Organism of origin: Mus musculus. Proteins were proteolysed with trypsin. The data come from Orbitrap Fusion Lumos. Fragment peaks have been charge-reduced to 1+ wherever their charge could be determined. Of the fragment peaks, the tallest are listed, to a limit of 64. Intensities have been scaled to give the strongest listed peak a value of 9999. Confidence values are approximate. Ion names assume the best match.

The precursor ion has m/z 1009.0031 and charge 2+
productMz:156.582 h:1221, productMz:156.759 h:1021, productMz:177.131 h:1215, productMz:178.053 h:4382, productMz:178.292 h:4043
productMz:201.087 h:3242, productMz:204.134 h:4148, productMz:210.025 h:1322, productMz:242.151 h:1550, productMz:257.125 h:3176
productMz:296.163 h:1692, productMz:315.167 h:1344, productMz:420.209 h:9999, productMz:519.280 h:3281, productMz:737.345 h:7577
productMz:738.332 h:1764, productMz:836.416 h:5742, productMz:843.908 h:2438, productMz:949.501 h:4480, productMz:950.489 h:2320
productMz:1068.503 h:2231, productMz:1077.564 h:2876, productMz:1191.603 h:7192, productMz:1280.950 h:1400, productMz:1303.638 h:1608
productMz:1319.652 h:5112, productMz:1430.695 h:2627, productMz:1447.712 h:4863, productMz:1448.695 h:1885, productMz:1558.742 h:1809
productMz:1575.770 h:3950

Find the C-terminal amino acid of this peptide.
Residue: lysine (K).

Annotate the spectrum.
204.134  y2 +GK
420.209  y4 +SE
519.280  y5 +V
737.345  y6 +W[+31.9898]
836.416  y7 +V
949.501  y8 +L
1077.564  y9 +Q
1191.603  y10 +N
1319.652  y11 +Q
1447.712  y12 +Q
1575.770  y13 +Q
201.087  b2 +EA
1068.503  b9
315.167  y3-H2O
1430.695  y12-NH3
1558.742  y13-NH3
843.908  y14-NH3++
296.163  b3-H2O
242.151  int. IQ
257.125  int. QQ

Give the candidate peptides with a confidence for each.
EAIQQQQNQLVW[+31.9898]VSEGK
Estimated confidence: probable, 90%

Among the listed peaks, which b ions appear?
b2 and b9.

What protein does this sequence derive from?
Tight junction protein 1 (Tjp1, P39447), residues 788 to 804.